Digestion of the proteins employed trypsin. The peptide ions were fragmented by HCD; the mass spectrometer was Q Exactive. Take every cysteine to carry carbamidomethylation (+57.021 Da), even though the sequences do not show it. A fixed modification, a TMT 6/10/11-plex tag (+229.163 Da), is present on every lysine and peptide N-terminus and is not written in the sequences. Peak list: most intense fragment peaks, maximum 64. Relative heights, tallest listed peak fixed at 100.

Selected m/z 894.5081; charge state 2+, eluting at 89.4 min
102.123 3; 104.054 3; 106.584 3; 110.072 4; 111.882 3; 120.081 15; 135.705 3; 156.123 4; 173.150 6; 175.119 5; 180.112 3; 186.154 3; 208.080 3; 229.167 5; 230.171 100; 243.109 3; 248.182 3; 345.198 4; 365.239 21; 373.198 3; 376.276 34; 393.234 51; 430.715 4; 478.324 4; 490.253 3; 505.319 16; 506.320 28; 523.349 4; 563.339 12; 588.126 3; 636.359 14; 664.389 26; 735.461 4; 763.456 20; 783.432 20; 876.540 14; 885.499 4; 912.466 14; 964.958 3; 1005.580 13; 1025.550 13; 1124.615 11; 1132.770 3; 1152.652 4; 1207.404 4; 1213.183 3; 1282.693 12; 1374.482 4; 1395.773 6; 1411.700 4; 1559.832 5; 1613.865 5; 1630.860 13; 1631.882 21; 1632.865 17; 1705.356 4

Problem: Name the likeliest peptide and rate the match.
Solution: {"YLGTVLEFMEK": "99%"}

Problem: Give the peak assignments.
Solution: 104.054 [immonium M], 120.081 [immonium F], 230.171 [whole tag], 365.239 [a1], 376.276 [y1], 393.234 [b1], 478.324 [a2], 505.319 [y2], 506.320 [b2], 563.339 [b3], 636.359 [y3], 664.389 [b4], 735.461 [a5], 763.456 [b5], 783.432 [y4], 876.540 [b6], 885.499 [precursor-18^2], 912.466 [y5], 1005.580 [b7], 1025.550 [y6], 1124.615 [y7], 1152.652 [b8], 1282.693 [y9], 1395.773 [y10]

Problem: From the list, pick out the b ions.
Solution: b1, b2, b3, b4, b5, b6, b7 and b8.

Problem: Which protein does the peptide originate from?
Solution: Clustered mitochondria protein homolog (CLUH, I3JN14), residues 842 to 852.

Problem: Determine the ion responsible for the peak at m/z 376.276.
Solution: Peak at m/z 376.276, assigned y1: the last residue (K), charge 1+.

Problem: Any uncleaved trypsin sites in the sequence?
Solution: Count: 0.